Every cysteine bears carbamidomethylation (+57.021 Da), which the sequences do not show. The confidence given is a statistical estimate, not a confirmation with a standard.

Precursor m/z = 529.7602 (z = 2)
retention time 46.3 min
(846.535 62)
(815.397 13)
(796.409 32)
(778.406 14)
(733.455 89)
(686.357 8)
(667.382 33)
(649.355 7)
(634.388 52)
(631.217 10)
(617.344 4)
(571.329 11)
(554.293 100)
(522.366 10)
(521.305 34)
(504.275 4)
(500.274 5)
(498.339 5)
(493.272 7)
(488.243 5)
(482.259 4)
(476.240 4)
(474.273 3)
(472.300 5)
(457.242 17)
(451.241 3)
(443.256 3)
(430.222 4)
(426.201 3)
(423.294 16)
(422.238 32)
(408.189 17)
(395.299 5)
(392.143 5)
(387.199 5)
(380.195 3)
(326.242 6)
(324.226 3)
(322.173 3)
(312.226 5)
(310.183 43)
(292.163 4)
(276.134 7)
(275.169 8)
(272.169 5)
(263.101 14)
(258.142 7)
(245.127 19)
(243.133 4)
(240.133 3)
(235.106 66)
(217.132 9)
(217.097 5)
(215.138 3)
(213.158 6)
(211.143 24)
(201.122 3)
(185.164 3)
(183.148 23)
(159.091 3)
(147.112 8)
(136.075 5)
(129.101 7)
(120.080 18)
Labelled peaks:
y(1) +K 147.11
y(3) +FY 457.24
y(4) +P 554.29
y(5) +L 667.38
y(6) +E 796.41
b(2) +DF 263.10
b(3) +E 392.14
y(1)-H2O 129.10
y(2)-H2O 292.16
y(6)-H2O 778.41
a(2) 235.11
internal PFY 408.19
F immonium 120.08
Y immonium 136.08
Sequences that fit:
#1 DFELPFYK, confident
PTMs: none
Elemental formula: C53H71N9O14
Precursor mass error: -5.9 ppm
Share of listed intensity explained: 36%
Bonds covered: 5 of 7
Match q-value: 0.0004
Residues the ladder does not order: D1-F2, F6-Y7

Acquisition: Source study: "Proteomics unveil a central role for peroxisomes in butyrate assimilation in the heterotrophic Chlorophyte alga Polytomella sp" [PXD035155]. Organism: Polytomella sp. SAG 198.80. Enzymatic digestion was performed using trypsin. The spectra were recorded on Q Exactive HF.